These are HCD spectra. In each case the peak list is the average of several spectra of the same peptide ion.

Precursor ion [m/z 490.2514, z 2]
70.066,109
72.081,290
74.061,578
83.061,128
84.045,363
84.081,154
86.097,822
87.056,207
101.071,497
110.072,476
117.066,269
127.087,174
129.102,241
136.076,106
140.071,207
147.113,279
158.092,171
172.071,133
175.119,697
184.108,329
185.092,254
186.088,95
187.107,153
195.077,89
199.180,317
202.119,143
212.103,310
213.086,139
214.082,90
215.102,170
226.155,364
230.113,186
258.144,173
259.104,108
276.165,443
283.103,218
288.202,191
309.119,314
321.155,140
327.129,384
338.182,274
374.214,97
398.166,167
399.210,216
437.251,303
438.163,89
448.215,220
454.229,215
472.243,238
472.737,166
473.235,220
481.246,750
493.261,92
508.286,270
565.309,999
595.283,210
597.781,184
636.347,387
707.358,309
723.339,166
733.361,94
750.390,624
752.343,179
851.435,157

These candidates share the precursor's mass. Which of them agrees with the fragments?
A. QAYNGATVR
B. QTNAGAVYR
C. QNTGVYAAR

B fits best. Matched b and y ions per candidate: 2 for A, 9 for B and 3 for C.

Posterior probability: 0.99
Ions assigned:
| m/z | ion |
|---|---|
| 72.08 | immonium V |
| 74.06 | immonium T |
| 84.05 | immonium Q-NH3 |
| 87.06 | immonium N |
| 101.07 | a1 |
| 136.08 | immonium Y |
| 158.09 | y1-NH3 |
| 175.12 | y1 |
| 186.09 | int(NA) |
| 202.12 | a2 |
| 212.10 | b2-H2O |
| 213.09 | b2-NH3 |
| 230.11 | b2 |
| 321.16 | y2-NH3 |
| 327.13 | b3-NH3 |
| 338.18 | y2 |
| 398.17 | b4-NH3 |
| 437.25 | y3 |
| 481.25 | parent-H2O^2 |
| 508.29 | y4 |
| 565.31 | y5 |
| 636.35 | y6 |
| 733.36 | y7-NH3 |
| 750.39 | y7 |
| 851.44 | y8 |